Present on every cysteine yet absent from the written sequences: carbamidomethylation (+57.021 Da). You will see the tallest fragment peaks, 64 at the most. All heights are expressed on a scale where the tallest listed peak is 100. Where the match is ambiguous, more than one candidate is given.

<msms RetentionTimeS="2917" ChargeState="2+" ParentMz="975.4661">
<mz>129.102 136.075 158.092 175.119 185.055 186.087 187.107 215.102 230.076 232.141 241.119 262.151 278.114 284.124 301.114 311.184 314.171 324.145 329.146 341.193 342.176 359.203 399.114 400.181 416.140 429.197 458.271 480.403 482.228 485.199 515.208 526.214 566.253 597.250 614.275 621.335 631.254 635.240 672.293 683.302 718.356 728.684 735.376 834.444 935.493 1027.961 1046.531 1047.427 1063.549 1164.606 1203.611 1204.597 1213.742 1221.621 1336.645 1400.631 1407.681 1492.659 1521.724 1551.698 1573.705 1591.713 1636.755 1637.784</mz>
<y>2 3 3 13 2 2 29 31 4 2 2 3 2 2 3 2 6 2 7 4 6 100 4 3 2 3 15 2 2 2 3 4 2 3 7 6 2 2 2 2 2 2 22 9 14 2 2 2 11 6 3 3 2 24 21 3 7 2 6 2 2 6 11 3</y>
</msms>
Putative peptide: DVVDNADGTQTVNYVPSR (prob. 99%)
Modifications: none
Formula: C81H128N24O32
Calculated mass: 1948.9126 Da
Precursor mass error: +2.6 ppm
Matched intensity: 89%
Bond coverage: 16 of 17
Protein: Filamin-A (FLNA, P21333)
Residues the ladder does not order: D1-V2
Identified fragments: 136.075 Y immonium; 158.092 y1-NH3; 175.119 y1; 186.087 internal NA; 187.107 a2; 215.102 b2; 230.076 internal DN; 262.151 y2; 278.114 internal NY; 301.114 internal DNA; 314.171 b3; 329.146 internal VDN; 341.193 y3-H2O; 342.176 y3-NH3; 359.203 y3; 400.181 internal VDNA; 416.140 internal DNAD; 429.197 b4; 458.271 y4; 526.214 b5-NH3; 597.250 b6-NH3; 614.275 b6; 621.335 y5; 718.356 y6-NH3; 735.376 y6; 834.444 y7; 935.493 y8; 1046.531 y9-NH3; 1063.549 y9; 1164.606 y10; 1203.611 y11-H2O; 1204.597 y11-NH3; 1221.621 y11; 1336.645 y12; 1407.681 y13; 1492.659 b14; 1521.724 y14; 1573.705 b15-H2O; 1591.713 b15; 1636.755 y15

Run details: Sample from Homo sapiens. Experimental condition: clinical group: histologically normal; time: adult; material: rectum; extract: basic reversed-phase peptide fractionation; method: basic reversed-phase fractionation, LTQ Orbitrap Elite; fraction: 18. Precursor fragmentation: HCD.